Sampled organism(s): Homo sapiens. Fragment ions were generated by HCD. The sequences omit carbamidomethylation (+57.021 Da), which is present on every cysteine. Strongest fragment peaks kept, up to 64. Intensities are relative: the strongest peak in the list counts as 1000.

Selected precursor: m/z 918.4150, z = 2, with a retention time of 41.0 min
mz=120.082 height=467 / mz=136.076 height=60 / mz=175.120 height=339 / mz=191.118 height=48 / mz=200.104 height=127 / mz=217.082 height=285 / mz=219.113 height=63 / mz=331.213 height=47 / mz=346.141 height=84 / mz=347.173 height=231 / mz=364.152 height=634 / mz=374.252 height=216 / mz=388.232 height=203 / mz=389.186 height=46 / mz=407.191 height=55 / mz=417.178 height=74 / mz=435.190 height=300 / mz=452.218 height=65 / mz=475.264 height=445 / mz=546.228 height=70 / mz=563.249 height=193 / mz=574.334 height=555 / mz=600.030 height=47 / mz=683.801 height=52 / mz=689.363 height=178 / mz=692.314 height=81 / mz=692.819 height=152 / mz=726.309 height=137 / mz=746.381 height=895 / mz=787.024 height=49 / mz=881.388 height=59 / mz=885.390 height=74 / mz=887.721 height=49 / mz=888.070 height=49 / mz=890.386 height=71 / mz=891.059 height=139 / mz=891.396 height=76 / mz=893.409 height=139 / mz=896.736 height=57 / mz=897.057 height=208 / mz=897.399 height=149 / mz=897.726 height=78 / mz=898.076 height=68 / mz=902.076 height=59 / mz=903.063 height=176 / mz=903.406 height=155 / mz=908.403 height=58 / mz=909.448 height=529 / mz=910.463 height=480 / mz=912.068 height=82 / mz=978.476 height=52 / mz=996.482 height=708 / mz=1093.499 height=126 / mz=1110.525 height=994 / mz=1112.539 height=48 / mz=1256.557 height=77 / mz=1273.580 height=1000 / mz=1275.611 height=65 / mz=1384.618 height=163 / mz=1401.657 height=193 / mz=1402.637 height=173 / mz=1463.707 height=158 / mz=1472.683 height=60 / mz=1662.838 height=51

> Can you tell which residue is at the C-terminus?
R (arginine).

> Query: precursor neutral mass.
1834.815 Da, i.e. (m/z − 1.00728) × 2.

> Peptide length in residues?
It has 17 residues.

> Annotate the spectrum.
175.120: y1
331.213: y3
388.232: y4
475.264: y5
574.334: y6
689.363: y7
746.381: y8
909.448: y9
996.482: y10
1110.525: y11
1273.580: y12
1401.657: y13
1472.683: y14
217.082: b2
364.152: b3
435.190: b4
563.249: b5
726.309: b6
978.476: y10-H2O
1093.499: y11-NH3
1256.557: y12-NH3
1384.618: y13-NH3
692.314: y13-H2O(2+)
692.819: y13-NH3(2+)
346.141: b3-H2O
417.178: b4-H2O
546.228: b5-NH3
191.118: int. FA-CO
200.104: int. AQ
219.113: int. FA
347.173: int. FAQ
120.082: Imm-F
136.076: Imm-Y

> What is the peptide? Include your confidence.
  TDFAQYNSYGDVSGGVR	99%